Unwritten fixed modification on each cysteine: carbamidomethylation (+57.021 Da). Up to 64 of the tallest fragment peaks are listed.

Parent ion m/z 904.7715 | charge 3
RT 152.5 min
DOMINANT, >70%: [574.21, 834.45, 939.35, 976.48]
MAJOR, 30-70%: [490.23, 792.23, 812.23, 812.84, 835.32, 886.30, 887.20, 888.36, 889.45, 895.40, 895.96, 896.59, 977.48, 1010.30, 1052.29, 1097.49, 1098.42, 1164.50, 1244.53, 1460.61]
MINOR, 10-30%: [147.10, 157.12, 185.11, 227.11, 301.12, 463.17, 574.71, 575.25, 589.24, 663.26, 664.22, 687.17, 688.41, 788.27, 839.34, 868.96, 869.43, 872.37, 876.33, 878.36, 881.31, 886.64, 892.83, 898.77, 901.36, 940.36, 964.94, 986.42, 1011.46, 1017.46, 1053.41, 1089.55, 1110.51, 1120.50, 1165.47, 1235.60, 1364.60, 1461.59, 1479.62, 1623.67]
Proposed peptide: IYNDASCDISADGQLLAAFIPSSQR [0.90]
Elemental formula: C116H182N32O41S; Monoisotopic mass: 2711.2861 Da; Precursor mass error: +2.4 ppm; Intensity explained: 38%; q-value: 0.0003; Taxon: Mus musculus; Order not shown by the fragments: I1-D8, S10-D12, G13-L15, F19-I20, P21-R25
Peak identities:
157.12 → y1-H2O
574.21 → y5
663.26 → b12++
812.23 → b15++
834.45 → y7
835.32 → y7 13C
868.96 → b16++
887.20 → y17++
895.40 → b17-H2O++
898.77 → p-H2O+++
939.35 → b8
940.36 → b8 13C
976.48 → y9
977.48 → y9 13C
1052.29 → b9
1053.41 → b9 13C
1089.55 → y10
1364.60 → b13-H2O
1623.67 → b15

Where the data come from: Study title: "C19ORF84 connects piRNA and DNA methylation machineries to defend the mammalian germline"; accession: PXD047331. Sample from Mus musculus. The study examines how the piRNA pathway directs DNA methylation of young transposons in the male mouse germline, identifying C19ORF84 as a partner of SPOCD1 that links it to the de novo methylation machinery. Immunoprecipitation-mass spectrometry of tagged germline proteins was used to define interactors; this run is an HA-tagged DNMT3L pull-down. Proteins were digested with trypsin. The peptide ions were fragmented by HCD; the mass spectrometer was Orbitrap Fusion Lumos. Low-resolution MS/MS; allow 0.5 m/z on fragment masses.